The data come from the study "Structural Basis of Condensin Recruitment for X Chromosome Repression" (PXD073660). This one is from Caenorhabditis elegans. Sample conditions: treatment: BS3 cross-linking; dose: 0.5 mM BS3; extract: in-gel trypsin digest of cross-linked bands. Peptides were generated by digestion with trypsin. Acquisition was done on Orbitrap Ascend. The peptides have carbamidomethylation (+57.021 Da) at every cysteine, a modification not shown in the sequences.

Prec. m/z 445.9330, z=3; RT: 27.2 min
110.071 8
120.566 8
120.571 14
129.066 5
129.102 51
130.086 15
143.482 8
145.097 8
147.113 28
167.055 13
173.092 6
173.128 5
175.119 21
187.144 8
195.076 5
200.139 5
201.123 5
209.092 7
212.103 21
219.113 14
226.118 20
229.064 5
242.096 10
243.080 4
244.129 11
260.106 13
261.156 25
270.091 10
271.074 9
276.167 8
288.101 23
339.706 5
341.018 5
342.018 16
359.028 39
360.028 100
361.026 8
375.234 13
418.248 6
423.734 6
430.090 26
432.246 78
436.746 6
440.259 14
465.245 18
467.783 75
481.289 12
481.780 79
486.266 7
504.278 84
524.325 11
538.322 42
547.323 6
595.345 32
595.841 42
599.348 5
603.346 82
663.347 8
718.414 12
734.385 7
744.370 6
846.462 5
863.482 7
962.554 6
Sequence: (+26)-RRPIEANVINK
Estimated probability: 50%
Labelled peaks: y1 = 147.113; y2 = 261.156; b5++ = 339.706; b7 = 863.482; b7++ = 432.246; b8 = 962.554; b8++ = 481.780; b9++ = 538.322; b10++ = 595.345; y1-H2O = 129.102; y1-NH3 = 130.086; y2-NH3 = 244.129; b7-NH3 = 846.462; b7-NH3++ = 423.734; parent-NH3+++ = 440.259; b10++ isotope = 595.841